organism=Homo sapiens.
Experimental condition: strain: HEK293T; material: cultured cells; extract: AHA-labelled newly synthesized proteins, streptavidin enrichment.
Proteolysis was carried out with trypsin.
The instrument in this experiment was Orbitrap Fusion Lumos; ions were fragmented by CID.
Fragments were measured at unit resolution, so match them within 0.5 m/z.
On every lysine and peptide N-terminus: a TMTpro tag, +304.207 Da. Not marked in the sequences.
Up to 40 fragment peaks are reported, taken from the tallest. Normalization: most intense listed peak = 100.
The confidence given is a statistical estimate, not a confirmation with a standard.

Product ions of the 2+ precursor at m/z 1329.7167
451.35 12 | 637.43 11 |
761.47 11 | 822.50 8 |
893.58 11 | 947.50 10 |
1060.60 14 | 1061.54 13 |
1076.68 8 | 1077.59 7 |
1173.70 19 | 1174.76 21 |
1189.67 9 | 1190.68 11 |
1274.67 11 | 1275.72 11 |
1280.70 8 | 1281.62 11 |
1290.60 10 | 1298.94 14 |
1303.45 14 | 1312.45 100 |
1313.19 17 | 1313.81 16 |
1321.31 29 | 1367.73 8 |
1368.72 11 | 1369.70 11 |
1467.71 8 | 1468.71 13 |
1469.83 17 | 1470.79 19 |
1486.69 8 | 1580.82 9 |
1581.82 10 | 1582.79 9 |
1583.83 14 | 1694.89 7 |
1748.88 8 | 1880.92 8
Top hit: INTQW[Oxidation]LLTSGTTEANAWK (prob. 0.45)
Neutral mass: 2657.419 Da
Annotation:
451.35 12 y_1 | 637.43 11 y_2 |
761.47 11 b_4 | 822.50 8 y_4 |
893.58 11 y_5 | 947.50 10 ? |
1060.60 14 ? | 1061.54 13 ? |
1076.68 8 b_6 | 1077.59 7 ? |
1173.70 19 ? | 1174.76 21 ? |
1189.67 9 b_7 | 1190.68 11 ? |
1274.67 11 ? | 1275.72 11 ? |
1280.70 8 ? | 1281.62 11 y_9 |
1290.60 10 ? | 1298.94 14 ? |
1303.45 14 ? | 1312.45 100 ? |
1313.19 17 ? | 1313.81 16 ? |
1321.31 29 ? | 1367.73 8 ? |
1368.72 11 y_10 | 1369.70 11 y_10 isotope |
1467.71 8 ? | 1468.71 13 ? |
1469.83 17 y_11 | 1470.79 19 y_11 isotope |
1486.69 8 ? | 1580.82 9 ? |
1581.82 10 ? | 1582.79 9 ? |
1583.83 14 ? | 1694.89 7 ? |
1748.88 8 b_13-NH3 | 1880.92 8 y_14-NH3